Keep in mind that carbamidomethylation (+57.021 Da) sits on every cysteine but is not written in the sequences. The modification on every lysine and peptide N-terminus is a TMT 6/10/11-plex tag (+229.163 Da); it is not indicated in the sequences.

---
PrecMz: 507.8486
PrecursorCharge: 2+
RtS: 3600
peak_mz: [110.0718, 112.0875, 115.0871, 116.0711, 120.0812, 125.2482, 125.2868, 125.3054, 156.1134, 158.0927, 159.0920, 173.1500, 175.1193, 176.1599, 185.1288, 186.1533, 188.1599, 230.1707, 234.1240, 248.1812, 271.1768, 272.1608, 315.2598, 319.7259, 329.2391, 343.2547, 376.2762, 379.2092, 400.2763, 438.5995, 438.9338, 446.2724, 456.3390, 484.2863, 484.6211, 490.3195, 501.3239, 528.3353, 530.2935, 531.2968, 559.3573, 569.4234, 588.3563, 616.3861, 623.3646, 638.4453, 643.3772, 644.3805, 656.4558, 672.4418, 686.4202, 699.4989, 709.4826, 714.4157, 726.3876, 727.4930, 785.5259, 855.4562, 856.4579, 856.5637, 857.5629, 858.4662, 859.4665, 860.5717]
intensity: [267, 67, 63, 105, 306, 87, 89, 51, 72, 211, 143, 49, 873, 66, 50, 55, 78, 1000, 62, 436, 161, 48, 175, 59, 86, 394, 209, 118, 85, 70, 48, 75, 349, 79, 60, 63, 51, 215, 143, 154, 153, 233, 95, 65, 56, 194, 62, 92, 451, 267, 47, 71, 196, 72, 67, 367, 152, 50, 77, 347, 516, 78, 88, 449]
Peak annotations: y1+ at 175.1193 | y4+ at 446.2724 | y5+ at 559.3573 | y6+ at 672.4418 | b1+ at 343.2547 | b2+ at 456.3390 | b3+ at 569.4234 | b4+ at 656.4558 | b5+ at 727.4930 | y1-NH3+ at 158.0927 | y2-NH3+ at 271.1768 | b4-H2O+ at 638.4453 | b5-H2O+ at 709.4826 | a1+ at 315.2598 | a5+ at 699.4989 | int(ISA) at 272.1608 | R-NH3 immonium at 112.0875 | cleaved tag at 230.1707
Hits: {"LIISAIR": "35%", "ILLSALR": "30%", "LILSALR": "30%"}

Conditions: Sample source (organism): Gadus morhua. Conditions of this sample: material: liver. enzyme=trypsin. Setup: Q Exactive, HCD.